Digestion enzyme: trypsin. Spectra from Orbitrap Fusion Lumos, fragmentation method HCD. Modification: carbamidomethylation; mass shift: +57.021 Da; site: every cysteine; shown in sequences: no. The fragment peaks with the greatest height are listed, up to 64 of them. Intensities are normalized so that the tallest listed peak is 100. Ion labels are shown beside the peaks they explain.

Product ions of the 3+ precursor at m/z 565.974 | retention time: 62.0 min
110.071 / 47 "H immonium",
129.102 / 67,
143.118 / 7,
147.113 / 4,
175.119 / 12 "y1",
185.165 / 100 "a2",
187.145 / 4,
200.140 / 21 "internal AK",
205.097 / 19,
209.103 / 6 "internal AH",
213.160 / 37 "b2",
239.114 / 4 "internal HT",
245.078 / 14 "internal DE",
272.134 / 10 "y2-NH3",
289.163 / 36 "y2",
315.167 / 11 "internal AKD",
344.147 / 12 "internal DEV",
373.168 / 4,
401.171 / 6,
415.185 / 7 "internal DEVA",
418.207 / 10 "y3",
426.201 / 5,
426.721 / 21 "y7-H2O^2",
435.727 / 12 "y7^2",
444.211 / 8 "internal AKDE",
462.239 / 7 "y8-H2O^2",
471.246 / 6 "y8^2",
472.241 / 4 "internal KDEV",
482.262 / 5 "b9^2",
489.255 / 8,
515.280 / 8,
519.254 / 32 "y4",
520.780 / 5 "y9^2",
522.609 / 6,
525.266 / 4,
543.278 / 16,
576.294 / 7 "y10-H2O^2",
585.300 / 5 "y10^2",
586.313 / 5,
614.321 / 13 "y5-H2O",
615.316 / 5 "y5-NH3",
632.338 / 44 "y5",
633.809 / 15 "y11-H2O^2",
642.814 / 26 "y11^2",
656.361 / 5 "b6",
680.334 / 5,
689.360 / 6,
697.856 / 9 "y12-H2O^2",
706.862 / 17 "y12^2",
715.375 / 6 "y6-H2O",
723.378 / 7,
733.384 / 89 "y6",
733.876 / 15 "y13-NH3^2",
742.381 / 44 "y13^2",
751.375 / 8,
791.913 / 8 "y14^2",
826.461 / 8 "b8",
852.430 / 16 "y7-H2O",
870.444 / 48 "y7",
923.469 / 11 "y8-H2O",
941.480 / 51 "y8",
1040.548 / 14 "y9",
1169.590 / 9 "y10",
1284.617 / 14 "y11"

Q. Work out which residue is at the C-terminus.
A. R, arginine.

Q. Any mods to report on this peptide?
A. No modification to report.

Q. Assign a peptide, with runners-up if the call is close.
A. IVAKDEVAHTLTENR
Match probability: 99%

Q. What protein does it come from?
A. RAC-alpha serine/threonine-protein kinase (AKT1, P31749), residues 186 to 200.

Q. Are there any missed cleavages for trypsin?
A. Missed cleavage count: 1; located after K4.

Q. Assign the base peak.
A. The peak at m/z 185.165 is a2: the first 2 residues (IV), charge 1+, minus CO.